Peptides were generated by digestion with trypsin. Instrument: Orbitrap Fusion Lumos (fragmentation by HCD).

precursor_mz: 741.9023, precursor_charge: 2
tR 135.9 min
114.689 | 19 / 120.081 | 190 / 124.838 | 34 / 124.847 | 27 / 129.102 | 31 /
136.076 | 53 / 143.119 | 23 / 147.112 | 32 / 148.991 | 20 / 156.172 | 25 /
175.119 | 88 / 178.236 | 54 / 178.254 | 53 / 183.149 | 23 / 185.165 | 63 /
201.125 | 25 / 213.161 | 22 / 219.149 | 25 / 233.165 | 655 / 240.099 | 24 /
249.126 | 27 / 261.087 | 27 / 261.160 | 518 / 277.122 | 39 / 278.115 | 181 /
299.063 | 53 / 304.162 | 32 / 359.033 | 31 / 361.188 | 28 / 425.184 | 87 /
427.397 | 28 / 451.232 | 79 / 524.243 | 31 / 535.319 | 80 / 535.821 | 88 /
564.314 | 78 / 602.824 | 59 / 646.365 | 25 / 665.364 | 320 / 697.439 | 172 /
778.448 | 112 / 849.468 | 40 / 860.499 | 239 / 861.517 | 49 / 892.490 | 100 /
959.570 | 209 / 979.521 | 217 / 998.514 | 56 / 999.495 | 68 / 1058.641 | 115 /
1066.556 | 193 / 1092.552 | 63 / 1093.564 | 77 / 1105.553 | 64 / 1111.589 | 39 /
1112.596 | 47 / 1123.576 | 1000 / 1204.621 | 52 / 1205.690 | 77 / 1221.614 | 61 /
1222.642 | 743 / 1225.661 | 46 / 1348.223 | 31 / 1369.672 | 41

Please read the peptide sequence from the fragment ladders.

Precursor record: m/z 741.9023 | charge 2+ | neutral mass 1481.790 Da.

y series, reading in from the C-terminus, initial value water plus a proton (19.018):
y1 175.119: +156.101 = R
y2 304.162: +129.043 = E
y3 451.232: +147.070 = F
y4 564.314: +113.082 = L/I
y5 665.364: +101.050 = T
y6 778.448: +113.084 = L/I
y7 892.490: +114.042 = N
y8 979.521: +87.031 = S
y9 1066.556: +87.035 = S
y10 1123.576: +57.020 = G
y11 1222.642: +99.066 = V
Beyond the last y ion, up to the whole peptide (MH+): 260.16 = a gap (could be F + L/I, in either order)

Putting the steps together: (260.16 Da)VGSSNLTLFER. This is not a full sequence. Any L could be I.

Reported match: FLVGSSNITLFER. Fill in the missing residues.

Gap 260.16 -> FL (260.152)
Calculated mass 1481.788 Da; observed 1481.790 Da.

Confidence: high, 99%
Annotation: y1 175.119, y2 304.162, y3 451.232, y4 564.314, y5 665.364, y6 778.448, y7 892.490, y8 979.521, y9 1066.556, y10 1123.576, y11 1222.642, b2 261.160, y11-18^2 602.824, a2 233.165, internal-LV-28 185.165, internal-LV 213.161, imm. F 120.081